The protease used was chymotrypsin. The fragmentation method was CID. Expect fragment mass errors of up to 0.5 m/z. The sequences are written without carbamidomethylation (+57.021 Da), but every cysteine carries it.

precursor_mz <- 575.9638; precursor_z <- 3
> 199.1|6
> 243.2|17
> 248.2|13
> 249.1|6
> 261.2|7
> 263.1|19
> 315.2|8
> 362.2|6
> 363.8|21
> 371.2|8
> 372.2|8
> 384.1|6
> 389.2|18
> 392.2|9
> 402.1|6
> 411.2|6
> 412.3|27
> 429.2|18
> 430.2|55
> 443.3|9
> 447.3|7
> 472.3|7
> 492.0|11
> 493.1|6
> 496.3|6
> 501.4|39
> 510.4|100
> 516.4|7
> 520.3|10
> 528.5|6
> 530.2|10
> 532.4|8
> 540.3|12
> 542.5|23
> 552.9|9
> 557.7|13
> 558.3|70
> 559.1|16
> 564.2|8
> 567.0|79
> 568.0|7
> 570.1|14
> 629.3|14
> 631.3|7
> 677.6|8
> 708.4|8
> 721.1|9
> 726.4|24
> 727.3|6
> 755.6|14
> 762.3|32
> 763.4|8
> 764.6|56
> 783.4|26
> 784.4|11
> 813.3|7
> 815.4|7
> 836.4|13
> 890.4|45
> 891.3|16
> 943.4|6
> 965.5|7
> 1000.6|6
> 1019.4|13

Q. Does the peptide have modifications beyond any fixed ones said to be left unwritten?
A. Modifications to report: none.

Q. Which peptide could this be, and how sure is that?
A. TPSSGKSAVQGPPERDL
P(correct): 98%
Could also be: none found

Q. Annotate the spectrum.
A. 510.4 [y15^3+]; 558.3 [b6]; 764.6 [y15^2+]; 430.2 [b5]; 412.3 [b5-H2O]; 783.4 [y7]; 726.4 [y6]; 542.5 [y16^3+]; 363.8 [y6^2+]; 559.1 [b6 isotope]; 629.3 [y5]; 570.1 [prec-H2O^3+]; 540.3 [b6-H2O or b12-H2O^2+]; 784.4 [y7 isotope]; 492.0 [b11-H2O^2+]; 721.1 [y14^2+]; 392.2 [y7^2+]; 677.6 [y13^2+]; 315.2 [y5^2+]; 708.4 [y6-H2O]; 815.4 [b9]; 447.3 [y8-H2O^2+]; 472.3 [b10^2+]; 943.4 [b10]; 1000.6 [b11]; 727.3 [y6 isotope]; 199.1 [b2]

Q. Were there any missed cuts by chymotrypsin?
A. No, none.